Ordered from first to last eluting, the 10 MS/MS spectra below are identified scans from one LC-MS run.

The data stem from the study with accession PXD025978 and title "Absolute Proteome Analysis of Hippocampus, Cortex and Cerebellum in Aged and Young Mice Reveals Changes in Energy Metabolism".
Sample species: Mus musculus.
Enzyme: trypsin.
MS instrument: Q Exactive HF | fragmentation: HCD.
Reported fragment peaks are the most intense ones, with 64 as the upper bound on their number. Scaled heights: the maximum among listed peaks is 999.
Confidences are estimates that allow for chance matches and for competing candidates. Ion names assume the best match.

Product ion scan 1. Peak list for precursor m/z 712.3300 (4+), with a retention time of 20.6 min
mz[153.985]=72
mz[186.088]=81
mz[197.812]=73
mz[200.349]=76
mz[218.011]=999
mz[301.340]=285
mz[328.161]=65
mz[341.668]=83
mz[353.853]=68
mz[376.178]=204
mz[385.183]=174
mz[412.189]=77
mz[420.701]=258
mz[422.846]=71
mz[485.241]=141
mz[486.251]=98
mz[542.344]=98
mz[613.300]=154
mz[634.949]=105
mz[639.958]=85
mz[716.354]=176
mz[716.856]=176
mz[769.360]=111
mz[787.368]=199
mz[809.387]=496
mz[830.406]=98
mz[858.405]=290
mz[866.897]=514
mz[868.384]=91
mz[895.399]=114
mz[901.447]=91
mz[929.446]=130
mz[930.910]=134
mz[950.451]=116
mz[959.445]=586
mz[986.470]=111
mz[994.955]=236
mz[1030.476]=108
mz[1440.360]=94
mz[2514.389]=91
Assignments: 542.344 is y_5 | 716.354 is y_13²⁺ | 809.387 is y_15²⁺ | 866.897 is y_16²⁺ | 930.910 is y_17²⁺ | 959.445 is y_18²⁺ | 639.958 is y_18³⁺ | 994.955 is y_19²⁺ | 1030.476 is y_20²⁺ | 485.241 is b_4 | 613.300 is b_5 | 787.368 is b_7 | 858.405 is b_8 | 929.446 is b_9 | 986.470 is b_10 | 950.451 is y_18-H2O²⁺ | 341.668 is b_6-H2O²⁺ | 769.360 is b_7-H2O | 385.183 is b_7-H2O²⁺ | 420.701 is b_8-H2O²⁺ | 830.406 is a_8 | 901.447 is a_9 | 186.088 is int. GQ | 328.161 is int. AAGQ | 716.856 is y_13²⁺+i
Peptide: RQAEQSSAAGQDGEAGRMDTEEARPAK (confidence 0.90)
Elemental formula: C111H184N40O46S | Intensity explained: 65%

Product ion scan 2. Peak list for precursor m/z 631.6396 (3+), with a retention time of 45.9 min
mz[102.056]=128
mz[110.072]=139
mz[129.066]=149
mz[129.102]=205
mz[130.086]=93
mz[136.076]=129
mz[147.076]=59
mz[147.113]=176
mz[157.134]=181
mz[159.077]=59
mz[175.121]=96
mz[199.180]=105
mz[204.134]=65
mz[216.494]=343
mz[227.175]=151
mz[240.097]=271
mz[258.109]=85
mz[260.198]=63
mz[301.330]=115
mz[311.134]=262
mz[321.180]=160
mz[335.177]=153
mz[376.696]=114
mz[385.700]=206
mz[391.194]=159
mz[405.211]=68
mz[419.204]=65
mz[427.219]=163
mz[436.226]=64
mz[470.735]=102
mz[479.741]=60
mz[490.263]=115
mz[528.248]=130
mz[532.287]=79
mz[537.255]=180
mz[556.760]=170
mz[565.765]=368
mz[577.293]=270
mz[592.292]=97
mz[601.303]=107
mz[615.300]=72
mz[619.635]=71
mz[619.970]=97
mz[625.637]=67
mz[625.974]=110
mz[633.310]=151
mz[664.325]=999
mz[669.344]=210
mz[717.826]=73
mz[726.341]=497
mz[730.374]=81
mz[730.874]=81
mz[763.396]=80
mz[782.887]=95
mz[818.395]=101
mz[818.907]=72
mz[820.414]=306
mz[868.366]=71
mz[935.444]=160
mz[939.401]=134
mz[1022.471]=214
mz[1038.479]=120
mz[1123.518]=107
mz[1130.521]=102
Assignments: 175.121 is y_1 | 391.194 is y_3 | 490.263 is y_4 | 577.293 is y_5 | 664.325 is y_6 | 763.396 is y_7 | 820.414 is y_8 | 935.444 is y_9 | 1022.471 is y_10 | 1123.518 is y_11 | 419.204 is b_3 | 532.287 is b_4 | 669.344 is b_5 | 335.177 is b_5²⁺ | 385.700 is b_6²⁺ | 436.226 is b_7²⁺ | 479.741 is b_8²⁺ | 537.255 is b_9²⁺ | 1130.521 is b_10 | 565.765 is b_10²⁺ | 615.300 is b_11²⁺ | 376.696 is b_6-H2O²⁺ | 427.219 is b_7-H2O²⁺ | 470.735 is b_8-H2O²⁺ | 528.248 is b_9-H2O²⁺ | 556.760 is b_10-H2O²⁺ | 625.637 is prec-H2O³⁺ | 625.974 is prec-NH3³⁺ | 102.056 is immonium E | 110.072 is immonium H
Peptide: DFRIHTTSDGVSSVSER (confidence 0.99)
Elemental formula: C78H125N25O30 | Intensity explained: 53%

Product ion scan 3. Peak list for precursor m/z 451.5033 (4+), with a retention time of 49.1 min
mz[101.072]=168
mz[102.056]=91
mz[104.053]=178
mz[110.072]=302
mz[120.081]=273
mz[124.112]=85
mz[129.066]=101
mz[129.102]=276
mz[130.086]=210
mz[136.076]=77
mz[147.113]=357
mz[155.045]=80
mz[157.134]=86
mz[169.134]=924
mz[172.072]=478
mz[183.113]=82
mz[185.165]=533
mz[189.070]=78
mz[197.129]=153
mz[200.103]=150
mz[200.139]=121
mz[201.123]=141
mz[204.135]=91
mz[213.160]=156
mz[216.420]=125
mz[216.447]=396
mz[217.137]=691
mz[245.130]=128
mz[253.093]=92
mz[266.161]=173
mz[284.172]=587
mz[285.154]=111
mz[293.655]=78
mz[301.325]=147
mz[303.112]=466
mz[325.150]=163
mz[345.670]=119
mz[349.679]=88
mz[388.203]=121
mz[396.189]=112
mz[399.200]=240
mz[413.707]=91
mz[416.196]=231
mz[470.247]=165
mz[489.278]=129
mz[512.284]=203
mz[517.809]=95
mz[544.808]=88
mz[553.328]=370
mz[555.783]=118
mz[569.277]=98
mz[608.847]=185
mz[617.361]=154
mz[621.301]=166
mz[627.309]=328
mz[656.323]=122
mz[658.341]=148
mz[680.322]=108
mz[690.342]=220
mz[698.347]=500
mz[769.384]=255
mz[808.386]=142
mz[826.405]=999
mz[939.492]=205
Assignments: 147.113 is y_1 | 517.809 is y_8²⁺ | 553.328 is y_9²⁺ | 617.361 is y_10²⁺ | 200.103 is b_2 | 698.347 is b_6 | 769.384 is b_7 | 129.102 is y_1-H2O | 130.086 is y_1-NH3 | 200.139 is y_2-H2O | 201.123 is y_2-NH3 | 608.847 is y_10-NH3²⁺ | 101.072 is immonium Q | 102.056 is immonium E | 136.076 is immonium Y
Peptide: AQEQLQAEVLRYRAK (confidence 0.90)
Elemental formula: C78H131N25O24 | Intensity explained: 22%
Probably mixed in: IMGNLGAADIDHK (3+, m/z 452.23): 245.130 is b_2 | 284.172 is y_2 | 399.200 is y_3 | 416.196 is b_4 | 512.284 is y_4 | 627.309 is y_5 | 826.405 is y_8 | 939.492 is y_9

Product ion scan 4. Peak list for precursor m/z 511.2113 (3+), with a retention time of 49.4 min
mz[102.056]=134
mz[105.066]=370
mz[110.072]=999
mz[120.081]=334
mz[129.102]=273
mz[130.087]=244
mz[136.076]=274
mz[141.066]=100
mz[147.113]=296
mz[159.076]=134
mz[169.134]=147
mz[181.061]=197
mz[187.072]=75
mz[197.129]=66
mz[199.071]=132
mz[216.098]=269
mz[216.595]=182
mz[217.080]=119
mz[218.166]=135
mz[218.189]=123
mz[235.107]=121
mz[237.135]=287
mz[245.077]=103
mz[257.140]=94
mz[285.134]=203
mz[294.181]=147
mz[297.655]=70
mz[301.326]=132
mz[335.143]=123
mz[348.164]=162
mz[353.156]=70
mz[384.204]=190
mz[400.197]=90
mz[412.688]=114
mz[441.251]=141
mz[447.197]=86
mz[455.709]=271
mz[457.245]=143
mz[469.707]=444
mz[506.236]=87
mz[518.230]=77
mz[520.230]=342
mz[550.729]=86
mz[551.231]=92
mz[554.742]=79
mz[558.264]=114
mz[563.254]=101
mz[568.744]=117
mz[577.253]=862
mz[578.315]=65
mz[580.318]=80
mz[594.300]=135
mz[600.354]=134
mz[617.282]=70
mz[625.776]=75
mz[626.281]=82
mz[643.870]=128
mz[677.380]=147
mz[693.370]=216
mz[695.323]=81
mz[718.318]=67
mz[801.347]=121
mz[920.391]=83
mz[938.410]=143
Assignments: 147.113 is y_1 | 617.282 is y_5 | 718.318 is y_6 | 920.391 is y_8 | 187.072 is b_2 | 129.102 is y_1-H2O | 130.087 is y_1-NH3 | 400.197 is y_7-H2O²⁺ | 159.076 is a_2 | 102.056 is immonium E | 110.072 is immonium H | 120.081 is immonium F | 136.076 is immonium Y
Peptide: GEDFYCVTCHETK (confidence 0.90)
Elemental formula: C65H94N16O23S2 | Intensity explained: 28%

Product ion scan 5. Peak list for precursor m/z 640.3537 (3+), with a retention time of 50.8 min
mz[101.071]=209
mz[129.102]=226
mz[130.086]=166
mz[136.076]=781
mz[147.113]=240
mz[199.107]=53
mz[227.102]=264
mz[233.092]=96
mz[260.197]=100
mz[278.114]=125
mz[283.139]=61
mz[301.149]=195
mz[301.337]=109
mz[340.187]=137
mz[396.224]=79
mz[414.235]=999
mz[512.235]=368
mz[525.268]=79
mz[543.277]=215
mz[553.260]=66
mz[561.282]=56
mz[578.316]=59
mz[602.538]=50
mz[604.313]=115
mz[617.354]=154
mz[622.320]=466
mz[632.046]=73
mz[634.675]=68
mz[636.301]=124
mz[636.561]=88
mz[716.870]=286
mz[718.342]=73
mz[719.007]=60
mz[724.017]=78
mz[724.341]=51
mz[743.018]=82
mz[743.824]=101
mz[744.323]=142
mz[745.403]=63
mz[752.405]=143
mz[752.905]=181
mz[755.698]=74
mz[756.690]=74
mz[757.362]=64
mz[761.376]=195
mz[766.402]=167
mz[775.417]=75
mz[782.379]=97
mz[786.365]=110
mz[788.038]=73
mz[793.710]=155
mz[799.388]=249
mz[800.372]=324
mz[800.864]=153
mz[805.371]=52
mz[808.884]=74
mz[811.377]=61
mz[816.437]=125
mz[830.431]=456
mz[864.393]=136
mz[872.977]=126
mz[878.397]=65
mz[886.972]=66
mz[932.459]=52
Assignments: 147.113 is y_1 | 260.197 is y_2 | 578.316 is b_10²⁺ | 716.870 is b_12²⁺ | 766.402 is b_13²⁺ | 830.431 is b_14²⁺ | 886.972 is b_15²⁺ | 129.102 is y_1-H2O | 130.086 is y_1-NH3 | 634.675 is prec-NH3³⁺ | 101.071 is immonium Q | 136.076 is immonium Y
Peptide: GSRIQQITRDYNVQIK (confidence 0.90)
Elemental formula: C82H139N27O26 | Intensity explained: 28%

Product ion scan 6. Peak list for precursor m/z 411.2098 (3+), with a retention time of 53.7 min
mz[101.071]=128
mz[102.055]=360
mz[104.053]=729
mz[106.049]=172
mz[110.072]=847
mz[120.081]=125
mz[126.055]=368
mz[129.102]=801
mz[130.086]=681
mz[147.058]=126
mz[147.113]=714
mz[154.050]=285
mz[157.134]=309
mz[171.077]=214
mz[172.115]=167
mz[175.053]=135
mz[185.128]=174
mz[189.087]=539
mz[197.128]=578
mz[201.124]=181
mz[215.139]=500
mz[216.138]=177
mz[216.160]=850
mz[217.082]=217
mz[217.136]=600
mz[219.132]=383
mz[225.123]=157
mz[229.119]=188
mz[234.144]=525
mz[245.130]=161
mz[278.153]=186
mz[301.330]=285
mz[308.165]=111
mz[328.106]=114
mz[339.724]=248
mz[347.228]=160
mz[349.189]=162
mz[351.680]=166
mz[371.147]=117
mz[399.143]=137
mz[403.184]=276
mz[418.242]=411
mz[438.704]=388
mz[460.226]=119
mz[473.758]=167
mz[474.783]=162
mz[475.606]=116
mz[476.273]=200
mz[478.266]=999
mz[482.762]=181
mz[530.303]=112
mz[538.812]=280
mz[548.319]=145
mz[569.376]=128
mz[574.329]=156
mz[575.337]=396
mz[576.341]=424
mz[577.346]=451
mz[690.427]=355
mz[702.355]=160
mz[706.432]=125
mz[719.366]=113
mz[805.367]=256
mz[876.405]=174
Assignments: 147.113 is y_1 | 234.144 is y_2 | 478.266 is y_4 | 308.165 is y_5²⁺ | 702.355 is y_6 | 351.680 is y_6²⁺ | 805.367 is y_7 | 403.184 is y_7²⁺ | 876.405 is y_8 | 438.704 is y_8²⁺ | 129.102 is y_1-H2O | 130.086 is y_1-NH3 | 225.123 is b_2-H2O | 102.055 is a_1 | 215.139 is a_2 | 328.106 is int. CSH | 399.143 is int. ACSH | 110.072 is immonium H | 120.081 is immonium F
Peptide: ELLACSHPFSK (confidence 0.99)
Elemental formula: C55H86N14O16S | Intensity explained: 39%

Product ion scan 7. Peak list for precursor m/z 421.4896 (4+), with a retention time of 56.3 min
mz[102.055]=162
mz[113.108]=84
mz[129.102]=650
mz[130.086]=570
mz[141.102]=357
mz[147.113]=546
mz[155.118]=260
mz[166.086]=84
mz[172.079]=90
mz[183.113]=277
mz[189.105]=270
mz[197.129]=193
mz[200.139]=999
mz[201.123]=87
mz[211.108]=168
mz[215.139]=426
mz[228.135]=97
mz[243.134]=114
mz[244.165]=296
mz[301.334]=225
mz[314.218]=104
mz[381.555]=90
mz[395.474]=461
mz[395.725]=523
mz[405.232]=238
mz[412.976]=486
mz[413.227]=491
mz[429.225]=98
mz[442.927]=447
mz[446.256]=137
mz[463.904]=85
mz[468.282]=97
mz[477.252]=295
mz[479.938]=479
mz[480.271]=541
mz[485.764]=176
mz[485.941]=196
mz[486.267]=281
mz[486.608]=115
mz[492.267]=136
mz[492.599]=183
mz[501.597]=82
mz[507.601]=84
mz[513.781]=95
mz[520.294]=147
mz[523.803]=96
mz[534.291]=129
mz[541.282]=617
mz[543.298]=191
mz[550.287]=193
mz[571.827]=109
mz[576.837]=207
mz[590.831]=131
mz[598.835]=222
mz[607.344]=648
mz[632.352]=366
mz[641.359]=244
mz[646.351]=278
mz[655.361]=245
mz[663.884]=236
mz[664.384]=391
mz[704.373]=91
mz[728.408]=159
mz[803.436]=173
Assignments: 147.113 is y_1 | 571.827 is y_9²⁺ | 381.555 is y_9³⁺ | 607.344 is y_10²⁺ | 405.232 is y_10³⁺ | 663.884 is y_11²⁺ | 442.927 is y_11³⁺ | 728.408 is y_12²⁺ | 485.941 is y_12³⁺ | 228.135 is b_2 | 129.102 is y_1-H2O | 130.086 is y_1-NH3 | 468.282 is y_4-NH3 | 513.781 is y_8-NH3²⁺ | 598.835 is y_10-NH3²⁺ | 211.108 is b_2-NH3 | 200.139 is a_2 | 102.055 is immonium E
Peptide: NIELAVMRRDQPLK (confidence 0.90)
Elemental formula: C72H127N23O21S | Intensity explained: 34%

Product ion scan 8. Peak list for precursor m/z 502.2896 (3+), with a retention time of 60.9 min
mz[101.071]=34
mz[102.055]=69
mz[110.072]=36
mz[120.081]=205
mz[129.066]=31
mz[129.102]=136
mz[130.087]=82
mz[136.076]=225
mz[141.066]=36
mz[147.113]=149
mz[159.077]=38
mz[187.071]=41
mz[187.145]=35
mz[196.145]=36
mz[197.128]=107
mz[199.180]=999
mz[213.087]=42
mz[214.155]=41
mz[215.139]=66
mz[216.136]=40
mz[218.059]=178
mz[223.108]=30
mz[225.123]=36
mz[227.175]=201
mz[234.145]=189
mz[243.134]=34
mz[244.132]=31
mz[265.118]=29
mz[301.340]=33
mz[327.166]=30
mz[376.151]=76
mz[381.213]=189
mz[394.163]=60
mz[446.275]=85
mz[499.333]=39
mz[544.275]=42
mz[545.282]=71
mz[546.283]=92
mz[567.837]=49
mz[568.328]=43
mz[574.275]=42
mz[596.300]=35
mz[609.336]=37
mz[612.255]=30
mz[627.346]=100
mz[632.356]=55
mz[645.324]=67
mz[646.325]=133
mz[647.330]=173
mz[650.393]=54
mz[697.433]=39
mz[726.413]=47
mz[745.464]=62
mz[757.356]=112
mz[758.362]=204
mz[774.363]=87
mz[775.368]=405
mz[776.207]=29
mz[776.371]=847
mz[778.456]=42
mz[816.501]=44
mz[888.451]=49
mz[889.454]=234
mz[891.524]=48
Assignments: 147.113 is y_1 | 381.213 is y_3 | 650.393 is y_5 | 778.456 is y_6 | 446.275 is y_7²⁺ | 567.837 is y_10²⁺ | 632.356 is y_11²⁺ | 129.102 is y_1-H2O | 130.087 is y_1-NH3 | 225.123 is b_2-NH3 | 596.300 is b_6-H2O | 101.071 is a_1 | 214.155 is a_2 | 102.055 is immonium E | 136.076 is immonium Y
Peptide: QLESGVLQIRYAK (confidence 0.99)
Elemental formula: C67H113N19O20 | Intensity explained: 18%

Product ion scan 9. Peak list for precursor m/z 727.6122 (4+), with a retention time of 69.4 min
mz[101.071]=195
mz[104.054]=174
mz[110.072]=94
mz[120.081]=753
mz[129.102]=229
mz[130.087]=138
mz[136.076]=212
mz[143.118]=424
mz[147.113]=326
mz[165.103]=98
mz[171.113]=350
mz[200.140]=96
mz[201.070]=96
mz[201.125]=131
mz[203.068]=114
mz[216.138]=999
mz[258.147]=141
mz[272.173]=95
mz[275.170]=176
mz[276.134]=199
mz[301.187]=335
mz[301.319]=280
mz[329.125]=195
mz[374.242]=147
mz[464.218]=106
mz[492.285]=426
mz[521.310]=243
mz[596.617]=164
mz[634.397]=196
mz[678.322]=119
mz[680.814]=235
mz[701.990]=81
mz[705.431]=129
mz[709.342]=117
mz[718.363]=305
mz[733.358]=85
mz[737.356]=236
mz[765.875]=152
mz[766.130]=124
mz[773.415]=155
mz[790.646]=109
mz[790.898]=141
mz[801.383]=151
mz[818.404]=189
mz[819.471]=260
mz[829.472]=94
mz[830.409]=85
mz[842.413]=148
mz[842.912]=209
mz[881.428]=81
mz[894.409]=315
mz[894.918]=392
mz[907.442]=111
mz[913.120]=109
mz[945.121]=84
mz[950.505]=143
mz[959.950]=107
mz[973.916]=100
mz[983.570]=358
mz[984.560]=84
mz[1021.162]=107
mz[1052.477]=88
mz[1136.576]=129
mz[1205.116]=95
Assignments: 147.113 is y_1 | 275.170 is y_2 | 374.242 is y_3 | 521.310 is y_4 | 634.397 is y_5 | 705.431 is y_6 | 819.471 is y_7 | 950.505 is y_8 | 1136.576 is y_10 | 1205.116 is y_22²⁺ | 913.120 is y_25³⁺ | 171.113 is b_2 | 765.875 is b_15²⁺ | 129.102 is y_1-H2O | 130.087 is y_1-NH3 | 258.147 is y_2-NH3 | 143.118 is a_2 | 101.071 is immonium Q | 104.054 is immonium M | 110.072 is immonium H | 120.081 is immonium F
Peptide: VAPCQPEGAHRQQGALQGEMNALFVQK (confidence 0.90)
Elemental formula: C124H199N39O38S2 | Intensity explained: 37%

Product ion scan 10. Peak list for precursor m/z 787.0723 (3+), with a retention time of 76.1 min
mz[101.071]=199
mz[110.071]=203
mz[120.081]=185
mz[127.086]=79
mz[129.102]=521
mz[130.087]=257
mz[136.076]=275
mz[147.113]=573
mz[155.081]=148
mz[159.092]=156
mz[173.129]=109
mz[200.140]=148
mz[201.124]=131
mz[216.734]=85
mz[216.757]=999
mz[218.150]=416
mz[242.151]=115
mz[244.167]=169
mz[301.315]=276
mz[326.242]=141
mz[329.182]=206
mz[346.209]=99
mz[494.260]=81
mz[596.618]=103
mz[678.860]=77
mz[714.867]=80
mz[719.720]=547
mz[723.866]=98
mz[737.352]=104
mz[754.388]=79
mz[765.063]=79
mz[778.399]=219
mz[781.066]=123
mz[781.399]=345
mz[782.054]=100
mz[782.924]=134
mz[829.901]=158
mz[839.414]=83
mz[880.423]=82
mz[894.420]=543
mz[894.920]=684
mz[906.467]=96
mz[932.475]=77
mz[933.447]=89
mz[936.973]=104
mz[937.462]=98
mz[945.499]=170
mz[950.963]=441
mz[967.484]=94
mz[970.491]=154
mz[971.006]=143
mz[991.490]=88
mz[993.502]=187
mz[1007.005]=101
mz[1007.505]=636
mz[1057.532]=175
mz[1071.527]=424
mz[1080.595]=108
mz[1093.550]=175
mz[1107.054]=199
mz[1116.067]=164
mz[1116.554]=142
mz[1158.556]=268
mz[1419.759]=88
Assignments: 147.113 is y_1 | 218.150 is y_2 | 346.209 is y_3 | 719.720 is y_18³⁺ | 829.901 is b_14²⁺ | 894.420 is b_15²⁺ | 950.963 is b_16²⁺ | 1007.505 is b_17²⁺ | 1071.527 is b_18²⁺ | 1107.054 is b_19²⁺ | 129.102 is y_1-H2O | 130.087 is y_1-NH3 | 200.140 is y_2-H2O | 201.124 is y_2-NH3 | 329.182 is y_3-NH3 | 781.066 is prec-H2O³⁺ | 781.399 is prec-NH3³⁺ | 101.071 is immonium Q | 120.081 is immonium F | 136.076 is immonium Y | 894.920 is b_15²⁺+i
Peptide: SDSYPRFIRSSAYQELLQAK (confidence 0.90)
Elemental formula: C105H163N29O33 | Intensity explained: 53%